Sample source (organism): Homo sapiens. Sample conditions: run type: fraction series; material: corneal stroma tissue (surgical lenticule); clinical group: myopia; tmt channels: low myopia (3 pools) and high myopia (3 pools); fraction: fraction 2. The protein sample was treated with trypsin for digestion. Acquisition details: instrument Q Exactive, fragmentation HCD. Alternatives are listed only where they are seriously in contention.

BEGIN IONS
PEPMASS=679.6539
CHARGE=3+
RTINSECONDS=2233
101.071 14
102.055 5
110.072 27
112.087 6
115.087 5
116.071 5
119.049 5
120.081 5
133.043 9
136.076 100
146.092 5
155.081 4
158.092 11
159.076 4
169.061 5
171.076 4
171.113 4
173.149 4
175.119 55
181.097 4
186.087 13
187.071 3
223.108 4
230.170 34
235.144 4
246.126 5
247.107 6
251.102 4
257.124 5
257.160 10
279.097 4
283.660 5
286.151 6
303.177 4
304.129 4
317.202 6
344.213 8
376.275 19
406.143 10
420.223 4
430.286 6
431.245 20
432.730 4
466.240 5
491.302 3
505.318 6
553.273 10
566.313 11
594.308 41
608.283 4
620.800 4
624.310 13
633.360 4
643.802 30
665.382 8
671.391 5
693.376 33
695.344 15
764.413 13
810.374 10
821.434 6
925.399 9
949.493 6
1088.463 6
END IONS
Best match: [+229.1629]-NSYVAGQYDDAASYQR [99%]
PTMs: a TMT 6/10/11-plex tag on the N-terminus; Elemental formula: C85[13C]4H130N23[15N]O31; Calculated mass: 2035.9438 Da; Error: -1.9 ppm; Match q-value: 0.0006; Protein match: Glucose-6-phosphate 1-dehydrogenase (G6PD, P11413); Protein positions: 105-120; Protein's organism: Homo sapiens; Residues whose order the peaks leave open: none
Annotated peaks: Imm-Q at 101.071, Imm-R-NH3 at 112.087, Imm-Y at 136.076, y1-NH3 at 158.092, int(AS) at 159.076, int(VA) at 171.113, y1 at 175.119, int(GQ) at 186.087, int(DA) at 187.071, int(SY-CO) at 223.108, tag ion at 230.170, int(SY) at 251.102, int(AGQ) at 257.124, int(YD) at 279.097, y2-NH3 at 286.151, y2 at 303.177, b1 at 344.213, b2 at 431.245, y3 at 466.240, y4 at 553.273, a3 at 566.313, b3 at 594.308, y5 at 624.310, a4 at 665.382, b4 at 693.376, y6 at 695.344, b5 at 764.413, y7 at 810.374, b6 at 821.434, y8 at 925.399, b7 at 949.493, y9 at 1088.463